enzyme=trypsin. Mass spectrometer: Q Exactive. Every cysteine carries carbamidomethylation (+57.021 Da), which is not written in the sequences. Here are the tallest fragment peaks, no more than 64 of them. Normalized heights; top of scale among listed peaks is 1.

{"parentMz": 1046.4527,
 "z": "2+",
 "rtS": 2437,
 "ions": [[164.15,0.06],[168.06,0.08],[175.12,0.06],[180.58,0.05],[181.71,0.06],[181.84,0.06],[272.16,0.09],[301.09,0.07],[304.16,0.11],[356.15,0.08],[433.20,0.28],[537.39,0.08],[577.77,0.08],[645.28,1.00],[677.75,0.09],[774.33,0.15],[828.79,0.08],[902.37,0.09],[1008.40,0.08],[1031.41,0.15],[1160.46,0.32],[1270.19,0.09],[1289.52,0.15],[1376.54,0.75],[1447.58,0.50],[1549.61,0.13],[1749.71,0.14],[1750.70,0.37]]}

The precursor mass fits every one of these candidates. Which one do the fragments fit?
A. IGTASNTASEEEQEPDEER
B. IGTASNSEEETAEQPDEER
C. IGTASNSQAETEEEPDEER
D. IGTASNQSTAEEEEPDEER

A fits best. Series b and y, matched ions: 12 for A, 6 for B, 7 for C and 7 for D.

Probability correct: 99%
Peak annotations: {"175.12": "y1", "272.16": "b3", "304.16": "y2", "433.20": "y3", "645.28": "y5", "774.33": "y6", "902.37": "y16-NH3^2", "1031.41": "y8", "1160.46": "y9", "1289.52": "y10", "1376.54": "y11", "1447.58": "y12", "1749.71": "y15"}